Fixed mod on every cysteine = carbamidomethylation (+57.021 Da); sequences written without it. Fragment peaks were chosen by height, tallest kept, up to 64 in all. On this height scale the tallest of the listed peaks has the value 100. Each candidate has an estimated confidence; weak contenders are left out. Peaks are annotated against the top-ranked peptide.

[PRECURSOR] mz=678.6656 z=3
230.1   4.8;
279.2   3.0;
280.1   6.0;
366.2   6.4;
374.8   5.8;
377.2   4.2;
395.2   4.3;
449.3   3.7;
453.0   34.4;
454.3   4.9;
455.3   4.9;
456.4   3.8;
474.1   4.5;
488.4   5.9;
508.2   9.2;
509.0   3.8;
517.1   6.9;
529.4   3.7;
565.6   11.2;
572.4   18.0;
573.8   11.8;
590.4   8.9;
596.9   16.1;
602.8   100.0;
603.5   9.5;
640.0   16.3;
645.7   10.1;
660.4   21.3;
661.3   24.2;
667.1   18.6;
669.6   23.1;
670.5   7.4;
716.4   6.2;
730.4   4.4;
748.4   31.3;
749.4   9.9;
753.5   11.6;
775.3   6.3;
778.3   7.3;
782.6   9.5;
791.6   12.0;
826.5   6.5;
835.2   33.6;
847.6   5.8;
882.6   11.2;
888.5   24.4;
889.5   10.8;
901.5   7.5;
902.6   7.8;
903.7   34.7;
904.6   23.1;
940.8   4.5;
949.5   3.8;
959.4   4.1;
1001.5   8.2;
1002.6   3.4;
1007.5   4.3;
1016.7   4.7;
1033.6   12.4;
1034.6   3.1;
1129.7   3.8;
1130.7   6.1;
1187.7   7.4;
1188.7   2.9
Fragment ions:
  590.4 y5
  748.4 y7 +GT
  374.8 y7^2
  847.6 y8 +V
  453.0 y9^2 +G
  1033.6 y10 +E
  573.8 y11^2 +I
  753.5 y14^2 +DMI
  835.2 y15^2 +Y
  903.7 y16^2 +H
  602.8 y16^3
  645.7 y17^3 +E
  366.2 b3 +VEH
  529.4 b4 +Y
  775.3 b6 +DM
  888.5 b7 +I
  1001.5 b8 +I
  1130.7 b9 +E
  1187.7 b10 +G
  791.6 b14^2
  940.8 b17^2 +PNS
  572.4 y5-18
  730.4 y7-18
  782.6 b14-18^2
  749.4 y7 isotope
  889.5 b7 isotope
  1002.6 b8 isotope
  1034.6 y10 isotope
  1188.7 b10 isotope
Ranking: {"VEHYDMIIEGVGTHPNSK(+8)": "99%"}
Modifications: a heavy SILAC label on K18 | Theoretical neutral mass: 2032.9768 Da | Matched intensity: 59% | Backbone bonds with an ion: 13 of 17 | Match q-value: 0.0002 | Organism: Staphylococcus aureus | Measured neutral mass: 2032.975 Da

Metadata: Sample from Staphylococcus aureus subsp. aureus str. Newman. Experimental condition: strain: Newman; material: cells; medium: chemically defined medium without methionine; treatment: methionine addition after methionine deprivation; dose: 10 mM methionine. Protease: trypsin. Fragments were measured at unit resolution, so match them within 0.5 m/z.